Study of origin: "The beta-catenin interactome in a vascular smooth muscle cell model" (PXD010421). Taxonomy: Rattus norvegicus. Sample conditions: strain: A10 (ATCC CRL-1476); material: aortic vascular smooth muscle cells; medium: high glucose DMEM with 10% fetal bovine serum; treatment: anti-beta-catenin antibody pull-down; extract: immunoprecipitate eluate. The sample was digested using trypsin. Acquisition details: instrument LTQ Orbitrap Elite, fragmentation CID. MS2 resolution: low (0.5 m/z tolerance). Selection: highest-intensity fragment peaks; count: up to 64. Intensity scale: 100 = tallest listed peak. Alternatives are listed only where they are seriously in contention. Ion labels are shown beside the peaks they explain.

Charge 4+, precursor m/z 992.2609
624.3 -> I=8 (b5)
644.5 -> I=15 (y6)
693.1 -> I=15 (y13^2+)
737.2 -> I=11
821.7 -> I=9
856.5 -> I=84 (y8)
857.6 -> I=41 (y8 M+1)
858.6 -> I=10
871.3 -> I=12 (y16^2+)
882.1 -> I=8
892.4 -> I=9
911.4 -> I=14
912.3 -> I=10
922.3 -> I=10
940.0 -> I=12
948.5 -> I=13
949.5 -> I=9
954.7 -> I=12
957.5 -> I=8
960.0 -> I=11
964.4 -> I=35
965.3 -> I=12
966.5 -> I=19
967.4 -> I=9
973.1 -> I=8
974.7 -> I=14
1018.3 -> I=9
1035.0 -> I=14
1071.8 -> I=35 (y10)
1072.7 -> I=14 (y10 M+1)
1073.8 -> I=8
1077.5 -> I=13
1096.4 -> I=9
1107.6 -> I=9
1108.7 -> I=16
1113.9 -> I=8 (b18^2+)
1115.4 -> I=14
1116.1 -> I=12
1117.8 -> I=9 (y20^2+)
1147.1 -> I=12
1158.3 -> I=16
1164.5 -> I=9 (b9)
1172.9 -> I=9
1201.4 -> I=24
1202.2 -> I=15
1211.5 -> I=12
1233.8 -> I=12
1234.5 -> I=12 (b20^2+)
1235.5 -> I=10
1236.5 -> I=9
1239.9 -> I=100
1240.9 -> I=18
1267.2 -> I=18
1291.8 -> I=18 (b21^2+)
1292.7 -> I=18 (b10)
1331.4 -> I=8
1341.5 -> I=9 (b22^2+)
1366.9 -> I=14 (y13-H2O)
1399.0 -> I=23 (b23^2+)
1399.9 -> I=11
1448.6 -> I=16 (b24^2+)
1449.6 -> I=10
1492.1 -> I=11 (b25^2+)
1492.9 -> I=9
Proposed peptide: LHDEEIQE[+57.0215]LQAQIQEQHVQIDVDVSKPDLTAALR
Est. probability: 15%
Alternatives: [+57.0215]-LHDEEIQELQAQIQEQHVQIDVDVSKPDLTAALR (prob. 10%); LH[+57.0215]DEEIQELQAQIQEQHVQIDVDVSKPDLTAALR (prob. 10%); LHDEEIQELQAQIQEQH[+57.0215]VQIDVDVSKPDLTAALR (prob. 10%)
Measured neutral mass: 3965.014 Da